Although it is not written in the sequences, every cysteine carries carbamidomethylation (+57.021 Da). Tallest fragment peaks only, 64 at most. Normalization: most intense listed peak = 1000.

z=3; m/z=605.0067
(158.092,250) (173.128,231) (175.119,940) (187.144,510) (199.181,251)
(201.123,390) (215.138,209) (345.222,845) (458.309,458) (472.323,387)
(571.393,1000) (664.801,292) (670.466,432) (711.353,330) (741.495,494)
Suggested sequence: TLEDVSLNAEAVILGLR [0.90]
PTMs: none | Elemental formula: C79H137N21O27 | Calculated mass: 1811.9993 Da | Bonds covered: 7 of 16 | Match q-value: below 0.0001
Marked peaks:
y1-NH3+: 158.092
internal-SL-CO: 173.128
y1+: 175.119
a2+: 187.144
internal-SL: 201.123
b2+: 215.138
y3+: 345.222
y4+: 458.309
y5+: 571.393
y6+: 670.466
y7+: 741.495

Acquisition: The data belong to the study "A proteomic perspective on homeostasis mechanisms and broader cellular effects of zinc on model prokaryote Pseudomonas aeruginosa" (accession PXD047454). Sample origin: Pseudomonas aeruginosa PAO1. Recorded for this sample: material: cells; medium: M9 minimal medium; time: 16 h (mid-log phase). The protein sample was treated with trypsin for digestion. MS used: Q Exactive.